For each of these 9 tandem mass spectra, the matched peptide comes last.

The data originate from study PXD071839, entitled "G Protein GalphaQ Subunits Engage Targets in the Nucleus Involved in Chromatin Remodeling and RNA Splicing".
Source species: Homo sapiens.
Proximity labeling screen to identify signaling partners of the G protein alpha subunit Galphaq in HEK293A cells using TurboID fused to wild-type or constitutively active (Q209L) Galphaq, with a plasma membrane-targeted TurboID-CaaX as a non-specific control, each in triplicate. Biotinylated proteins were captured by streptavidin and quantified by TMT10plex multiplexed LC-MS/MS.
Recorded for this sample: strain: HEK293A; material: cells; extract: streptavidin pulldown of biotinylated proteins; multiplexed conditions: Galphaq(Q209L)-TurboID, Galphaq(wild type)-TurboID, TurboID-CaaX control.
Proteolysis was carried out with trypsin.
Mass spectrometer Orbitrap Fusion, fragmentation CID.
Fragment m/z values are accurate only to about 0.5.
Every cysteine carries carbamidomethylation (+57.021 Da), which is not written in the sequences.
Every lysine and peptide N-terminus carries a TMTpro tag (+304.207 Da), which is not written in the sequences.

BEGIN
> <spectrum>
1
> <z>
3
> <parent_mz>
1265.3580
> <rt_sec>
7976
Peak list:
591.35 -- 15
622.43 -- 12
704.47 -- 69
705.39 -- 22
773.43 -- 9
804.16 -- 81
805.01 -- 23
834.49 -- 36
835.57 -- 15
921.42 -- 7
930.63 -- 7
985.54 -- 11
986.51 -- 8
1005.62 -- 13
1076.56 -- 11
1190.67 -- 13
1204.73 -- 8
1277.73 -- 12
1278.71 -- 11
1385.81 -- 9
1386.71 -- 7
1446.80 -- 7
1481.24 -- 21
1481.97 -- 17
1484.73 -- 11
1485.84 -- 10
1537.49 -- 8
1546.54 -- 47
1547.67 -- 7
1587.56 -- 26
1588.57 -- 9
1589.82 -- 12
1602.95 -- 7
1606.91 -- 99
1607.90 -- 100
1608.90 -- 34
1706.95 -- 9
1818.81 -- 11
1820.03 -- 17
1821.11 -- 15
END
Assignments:
b4	591.35
y3	622.43
b5	704.47
b5+i	705.39
a6	773.43
y13^2	804.16
y5	834.49
y5+i	835.57
b8	1005.62
b9	1076.56
b10	1190.67
y9	1204.73
b11	1277.73
b11+i	1278.71
b29^2	1481.24
b14-H2O	1484.73
b14-H2O+i	1485.84
b15	1589.82
y13	1606.91
y13+i	1607.90
Call: AGSALPGFANSPAGSTSVVLVPPAHGTLVPDGNK (prob. 90%)

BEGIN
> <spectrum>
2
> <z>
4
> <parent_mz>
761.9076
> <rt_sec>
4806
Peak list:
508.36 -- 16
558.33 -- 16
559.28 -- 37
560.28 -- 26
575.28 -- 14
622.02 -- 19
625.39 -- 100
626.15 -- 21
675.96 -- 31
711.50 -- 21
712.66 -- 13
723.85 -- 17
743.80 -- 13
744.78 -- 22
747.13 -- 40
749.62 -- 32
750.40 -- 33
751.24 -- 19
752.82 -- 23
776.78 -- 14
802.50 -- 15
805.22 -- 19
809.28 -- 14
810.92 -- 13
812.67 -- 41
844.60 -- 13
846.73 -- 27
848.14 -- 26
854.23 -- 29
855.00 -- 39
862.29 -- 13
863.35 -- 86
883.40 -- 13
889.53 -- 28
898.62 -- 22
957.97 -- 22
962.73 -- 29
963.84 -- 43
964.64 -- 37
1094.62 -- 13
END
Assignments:
y2	508.36
y6^2	625.39
y7^2	675.96
y8^2 or y15^3	711.50
y9^2	747.13
b11^2	776.78
y17^3	809.28
y10^2	810.92
b12^2	812.67
b18^3	846.73
b13^2	848.14
b14-H2O^2	889.53
b14^2	898.62
Call: AEDMYSAQSHQAATPPKDGK (prob. 90%)

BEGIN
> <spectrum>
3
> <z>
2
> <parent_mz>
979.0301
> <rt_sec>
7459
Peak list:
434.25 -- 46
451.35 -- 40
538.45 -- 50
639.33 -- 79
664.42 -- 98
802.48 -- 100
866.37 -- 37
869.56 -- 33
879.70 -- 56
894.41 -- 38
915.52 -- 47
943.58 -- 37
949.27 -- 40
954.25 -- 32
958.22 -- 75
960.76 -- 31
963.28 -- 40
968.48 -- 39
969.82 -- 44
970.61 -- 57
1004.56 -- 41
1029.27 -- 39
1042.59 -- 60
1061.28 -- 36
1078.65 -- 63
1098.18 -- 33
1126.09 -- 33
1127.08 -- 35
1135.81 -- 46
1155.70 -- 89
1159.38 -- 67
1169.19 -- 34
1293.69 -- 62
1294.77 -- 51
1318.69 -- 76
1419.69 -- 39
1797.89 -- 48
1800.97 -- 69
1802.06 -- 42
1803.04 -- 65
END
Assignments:
b1	434.25
y1	451.35
y2	538.45
y3	639.33
b3	664.42
y4	802.48
y5	915.52
precursor-H2O^2	969.82
b6	1042.59
y6	1078.65
b7	1155.70
y8	1293.69
y8+i	1294.77
b8	1318.69
b9	1419.69
Call: EMVSQYLYTSK (prob. 99%)

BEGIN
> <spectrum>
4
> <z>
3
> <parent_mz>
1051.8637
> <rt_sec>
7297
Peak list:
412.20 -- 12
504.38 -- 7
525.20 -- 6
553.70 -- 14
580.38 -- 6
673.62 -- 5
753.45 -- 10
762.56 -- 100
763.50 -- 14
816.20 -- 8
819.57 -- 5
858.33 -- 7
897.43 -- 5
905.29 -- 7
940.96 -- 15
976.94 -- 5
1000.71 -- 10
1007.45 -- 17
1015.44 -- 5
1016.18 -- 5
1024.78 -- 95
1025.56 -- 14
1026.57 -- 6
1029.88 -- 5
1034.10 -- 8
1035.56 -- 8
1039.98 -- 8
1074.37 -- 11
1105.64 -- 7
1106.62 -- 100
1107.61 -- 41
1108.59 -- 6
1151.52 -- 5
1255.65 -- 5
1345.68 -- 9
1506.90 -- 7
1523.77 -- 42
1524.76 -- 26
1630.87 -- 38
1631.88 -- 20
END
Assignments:
b6^2	504.38
y2	580.38
y11^2	762.56
b13^2	816.20
y5	897.43
y14^2	905.29
y15^2 or b16-H2O^2	940.96
b17^2	1000.71
b6	1007.45
y17-H2O^2	1015.44
y17^2	1024.78
y18^2	1074.37
b7	1106.62
b7+i	1107.61
y8	1255.65
b10	1345.68
y11	1523.77
y11+i	1524.76
b13	1630.87
b13+i	1631.88
Call: DNPTQFVPAAGDIPGNTQESTEEK (prob. 90%)

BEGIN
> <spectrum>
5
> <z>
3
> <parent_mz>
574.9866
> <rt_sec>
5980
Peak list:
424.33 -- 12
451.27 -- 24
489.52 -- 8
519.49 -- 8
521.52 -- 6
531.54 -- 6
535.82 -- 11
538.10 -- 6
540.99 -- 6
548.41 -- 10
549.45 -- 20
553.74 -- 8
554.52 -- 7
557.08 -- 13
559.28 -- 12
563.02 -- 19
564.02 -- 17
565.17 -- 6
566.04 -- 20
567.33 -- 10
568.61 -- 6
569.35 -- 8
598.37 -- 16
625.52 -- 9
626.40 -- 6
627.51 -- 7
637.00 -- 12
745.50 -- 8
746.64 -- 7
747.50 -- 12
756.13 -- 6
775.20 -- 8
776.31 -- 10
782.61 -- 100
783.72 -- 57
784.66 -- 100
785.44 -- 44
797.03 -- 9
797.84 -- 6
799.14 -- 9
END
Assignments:
b4^2	424.33
y1	451.27
y6^2	567.33
y2	598.37
b7^2	637.00
y3	745.50
Call: REQEMFFK (prob. 99%)

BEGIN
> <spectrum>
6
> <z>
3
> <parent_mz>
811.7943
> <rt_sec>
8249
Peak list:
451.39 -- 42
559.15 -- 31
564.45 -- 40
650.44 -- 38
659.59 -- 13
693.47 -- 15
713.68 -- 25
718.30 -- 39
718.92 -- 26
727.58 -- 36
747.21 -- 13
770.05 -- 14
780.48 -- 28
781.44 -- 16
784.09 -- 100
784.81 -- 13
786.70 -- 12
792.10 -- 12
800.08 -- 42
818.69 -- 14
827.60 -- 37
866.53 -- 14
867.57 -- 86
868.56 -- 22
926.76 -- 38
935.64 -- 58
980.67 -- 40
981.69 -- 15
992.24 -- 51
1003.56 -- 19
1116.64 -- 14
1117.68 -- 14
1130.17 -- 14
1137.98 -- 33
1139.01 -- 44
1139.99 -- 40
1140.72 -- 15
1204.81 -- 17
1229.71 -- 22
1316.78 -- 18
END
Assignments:
y1	451.39
b8^2	559.15
y2	564.45
b3	650.44
y9^2	659.59
y3	693.47
b11^2	727.58
b12^2	784.09
b13-H2O^2	818.69
b13^2	827.60
y5	867.57
y5+i	868.56
b15-H2O^2	926.76
b15^2	935.64
y6	980.67
y6+i	981.69
b16^2	992.24
b7	1003.56
b8	1116.64
y7	1117.68
y8	1204.81
b9	1229.71
b10	1316.78
Call: SEEPAGQILSHLSSELK (prob. 99%)

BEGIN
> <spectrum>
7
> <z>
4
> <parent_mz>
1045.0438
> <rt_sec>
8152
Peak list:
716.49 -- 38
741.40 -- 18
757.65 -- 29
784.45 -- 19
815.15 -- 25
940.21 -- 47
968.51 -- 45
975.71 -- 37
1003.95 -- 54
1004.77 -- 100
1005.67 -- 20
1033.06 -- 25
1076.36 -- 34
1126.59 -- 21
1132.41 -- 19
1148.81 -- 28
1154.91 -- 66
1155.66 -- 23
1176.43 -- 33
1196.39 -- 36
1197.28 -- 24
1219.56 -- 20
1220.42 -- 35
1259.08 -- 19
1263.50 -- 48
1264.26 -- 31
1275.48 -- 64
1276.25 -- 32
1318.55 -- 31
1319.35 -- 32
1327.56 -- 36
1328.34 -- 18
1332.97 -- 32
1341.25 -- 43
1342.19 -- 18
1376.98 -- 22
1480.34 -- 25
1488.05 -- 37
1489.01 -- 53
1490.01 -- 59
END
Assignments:
y6	716.49
y10^2	757.65
b4	784.45
y11^2	815.15
y13^2	940.21
b6	968.51
y14^2	975.71
y16^2	1076.36
y28^3 or y17^2	1132.41
y7	1148.81
b26^3	1154.91
y18^2	1176.43
y19^2	1219.56
y31^3	1259.08
y20^2	1263.50
b21^2	1275.48
y21^2	1327.56
b22^2	1332.97
y22^2	1376.98
Call: VYCGPSPSCLVQSSSLSNAHIDYTTKPAIIFR (prob. 99%)

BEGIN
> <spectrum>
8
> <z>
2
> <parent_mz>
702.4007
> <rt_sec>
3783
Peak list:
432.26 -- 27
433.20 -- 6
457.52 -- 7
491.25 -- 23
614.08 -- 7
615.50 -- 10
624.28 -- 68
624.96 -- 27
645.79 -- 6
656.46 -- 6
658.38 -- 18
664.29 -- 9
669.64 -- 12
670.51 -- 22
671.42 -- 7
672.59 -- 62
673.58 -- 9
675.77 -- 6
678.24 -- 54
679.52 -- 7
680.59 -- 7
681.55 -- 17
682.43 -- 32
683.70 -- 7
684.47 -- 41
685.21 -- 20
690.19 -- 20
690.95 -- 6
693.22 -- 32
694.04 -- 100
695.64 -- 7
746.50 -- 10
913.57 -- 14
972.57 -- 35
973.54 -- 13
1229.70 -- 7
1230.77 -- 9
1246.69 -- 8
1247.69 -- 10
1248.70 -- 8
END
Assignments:
y4	432.26
y4+i	433.20
y8^2	457.52
b2	491.25
b9^2	615.50
y6	658.38
precursor-H2O^2	693.22
b4	746.50
y8	913.57
b6	972.57
b6+i	973.54
b9	1229.70
Call: GEVRPELGSR (prob. 90%)

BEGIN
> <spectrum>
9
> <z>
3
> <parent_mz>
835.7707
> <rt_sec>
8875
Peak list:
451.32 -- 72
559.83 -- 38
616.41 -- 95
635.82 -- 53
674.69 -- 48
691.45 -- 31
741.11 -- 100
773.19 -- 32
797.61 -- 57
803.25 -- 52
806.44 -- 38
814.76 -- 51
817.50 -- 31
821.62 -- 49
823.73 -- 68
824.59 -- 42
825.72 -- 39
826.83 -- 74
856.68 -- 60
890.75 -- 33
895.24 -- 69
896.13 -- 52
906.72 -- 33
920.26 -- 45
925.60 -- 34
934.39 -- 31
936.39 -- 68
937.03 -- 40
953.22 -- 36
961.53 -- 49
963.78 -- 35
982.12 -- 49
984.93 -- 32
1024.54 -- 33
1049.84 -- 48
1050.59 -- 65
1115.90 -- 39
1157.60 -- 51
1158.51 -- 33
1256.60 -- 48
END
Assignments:
b11^2	806.44
y8	895.24
b13^2	936.39
b17^2	1115.90
y10	1157.60
y10+i	1158.51
y11	1256.60
Call: IFNQLESIVDFNM[+15.9949]SSALTR (prob. 90%)